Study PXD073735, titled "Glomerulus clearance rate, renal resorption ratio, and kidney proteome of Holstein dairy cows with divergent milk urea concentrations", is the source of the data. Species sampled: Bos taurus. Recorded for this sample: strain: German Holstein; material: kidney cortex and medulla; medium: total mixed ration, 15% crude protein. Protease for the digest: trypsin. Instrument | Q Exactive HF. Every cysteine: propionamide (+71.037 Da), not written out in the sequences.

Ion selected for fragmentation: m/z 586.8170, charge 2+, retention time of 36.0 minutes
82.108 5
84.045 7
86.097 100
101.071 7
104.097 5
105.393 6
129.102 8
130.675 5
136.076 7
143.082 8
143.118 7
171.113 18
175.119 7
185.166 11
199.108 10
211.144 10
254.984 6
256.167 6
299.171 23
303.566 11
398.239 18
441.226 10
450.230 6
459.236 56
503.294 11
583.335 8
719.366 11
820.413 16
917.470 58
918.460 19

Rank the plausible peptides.
1. AAIPTTDLQSR | 99%

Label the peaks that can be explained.
175.119: y1
503.294: y4
719.366: y6
820.413: y7
917.470: y8
459.236: y8++
143.082: b2
256.167: b3
450.230: y8-H2O++
171.113: int(PT-CO)
199.108: int(PT)
211.144: int(IP)
84.045: imm Q-NH3
86.097: imm L/I
101.071: imm Q

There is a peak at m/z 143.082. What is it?
Peak m/z 143.082 -> b2: the first 2 residues (AA), charge 1+.

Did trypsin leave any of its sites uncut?
The peptide contains none.

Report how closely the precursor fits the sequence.
Against the calculated m/z of 586.8171, the error is -0.2 ppm.